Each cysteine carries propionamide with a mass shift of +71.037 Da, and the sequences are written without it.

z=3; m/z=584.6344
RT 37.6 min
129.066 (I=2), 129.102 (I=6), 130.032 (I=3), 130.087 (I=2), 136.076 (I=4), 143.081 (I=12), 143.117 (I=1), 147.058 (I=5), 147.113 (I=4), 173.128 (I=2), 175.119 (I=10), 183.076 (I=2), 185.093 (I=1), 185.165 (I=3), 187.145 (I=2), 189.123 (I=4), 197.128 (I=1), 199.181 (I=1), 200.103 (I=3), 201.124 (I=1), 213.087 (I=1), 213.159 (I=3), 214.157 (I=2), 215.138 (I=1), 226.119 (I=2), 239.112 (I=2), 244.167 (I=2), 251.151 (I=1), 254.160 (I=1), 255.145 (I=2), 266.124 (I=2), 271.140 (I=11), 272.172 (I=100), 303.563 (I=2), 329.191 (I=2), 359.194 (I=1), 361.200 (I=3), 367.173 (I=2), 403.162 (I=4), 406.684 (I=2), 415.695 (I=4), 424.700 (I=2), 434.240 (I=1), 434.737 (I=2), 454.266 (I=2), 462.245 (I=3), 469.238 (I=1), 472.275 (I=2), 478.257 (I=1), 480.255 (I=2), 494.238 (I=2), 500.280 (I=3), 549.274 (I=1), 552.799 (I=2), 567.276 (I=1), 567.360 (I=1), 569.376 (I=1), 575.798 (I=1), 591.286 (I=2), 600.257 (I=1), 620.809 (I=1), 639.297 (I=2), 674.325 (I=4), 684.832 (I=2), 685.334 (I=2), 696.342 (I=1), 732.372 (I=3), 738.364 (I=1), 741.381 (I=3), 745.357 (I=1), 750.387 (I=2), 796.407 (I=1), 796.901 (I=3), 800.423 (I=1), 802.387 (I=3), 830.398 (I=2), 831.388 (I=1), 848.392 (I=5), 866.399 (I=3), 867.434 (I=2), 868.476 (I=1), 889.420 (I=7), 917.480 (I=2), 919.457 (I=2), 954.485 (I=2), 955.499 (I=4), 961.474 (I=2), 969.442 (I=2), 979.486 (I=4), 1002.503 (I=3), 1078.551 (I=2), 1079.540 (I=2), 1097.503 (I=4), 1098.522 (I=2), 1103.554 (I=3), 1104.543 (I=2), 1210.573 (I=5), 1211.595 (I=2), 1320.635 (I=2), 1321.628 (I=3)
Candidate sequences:
1. AAQIGAHTLSGACLDPR (confidence 99%)
Modifications: only the fixed ones | Molecular formula: C73H122N24O24S | Mass error: +1.7 ppm | Matched intensity: 57% | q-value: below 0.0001 | Neutral mass: 1750.881 Da
What each peak is:
175.119,y1
272.172,y2
500.280,y4
674.325,y5
802.387,y7
889.420,y8
1002.503,y9
1103.554,y10
620.809,y11++
684.832,y13++
741.381,y14++
143.081,b2
271.140,b3
750.387,b8
254.160,y2-H2O
255.145,y2-NH3
796.407,y15-H2O++
796.901,y15-NH3++
732.372,b8-H2O
129.066,internal GA
173.128,internal LS-CO
185.093,internal DP-CO
187.145,internal TL-CO
197.128,internal TL-H2O
200.103,internal AQ
201.124,internal LS
213.087,internal DP
215.138,internal TL
239.112,internal HT
266.124,internal GAH
359.194,internal TLSG
367.173,internal GAHT
403.162,internal CLD
685.334,y13++ M+1

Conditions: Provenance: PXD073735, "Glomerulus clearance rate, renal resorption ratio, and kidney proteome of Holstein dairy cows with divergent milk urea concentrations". This sample is of Bos taurus origin. Conditions of this sample: strain: German Holstein; material: kidney cortex and medulla; medium: total mixed ration, 15% crude protein. The enzyme used for digestion was trypsin. Analysis was carried out on Q Exactive HF.